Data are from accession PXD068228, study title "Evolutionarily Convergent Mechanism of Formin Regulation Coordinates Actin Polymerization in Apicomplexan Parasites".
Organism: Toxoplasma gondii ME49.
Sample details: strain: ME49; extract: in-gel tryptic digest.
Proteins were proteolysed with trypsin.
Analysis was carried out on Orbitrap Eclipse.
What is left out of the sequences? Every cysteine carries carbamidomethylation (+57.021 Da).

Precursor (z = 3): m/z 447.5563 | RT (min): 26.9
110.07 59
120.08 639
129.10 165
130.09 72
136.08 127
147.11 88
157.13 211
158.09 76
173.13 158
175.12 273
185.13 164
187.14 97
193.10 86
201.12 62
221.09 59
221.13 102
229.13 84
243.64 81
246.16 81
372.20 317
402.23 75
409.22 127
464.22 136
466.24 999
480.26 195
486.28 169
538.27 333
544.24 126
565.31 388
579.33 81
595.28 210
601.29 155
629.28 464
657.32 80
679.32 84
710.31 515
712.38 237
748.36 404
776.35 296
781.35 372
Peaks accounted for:
175.12	y1
246.16	y2
409.22	y3
466.24	y4
565.31	y5
712.38	y6
372.20	b3
629.28	b5
776.35	b6
158.09	y1-NH3
229.13	y2-NH3
601.29	a5
748.36	a6
193.10	int GY-CO
221.09	int GY
120.08	immonium F
136.08	immonium Y
Ranking:
  RQSPCFVGYAR (prob. 0.99)
Mods: only the fixed ones | Error: +1.1 ppm | Backbone bonds with an ion: 7 of 10 | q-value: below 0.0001 | Organism: Toxoplasma gondii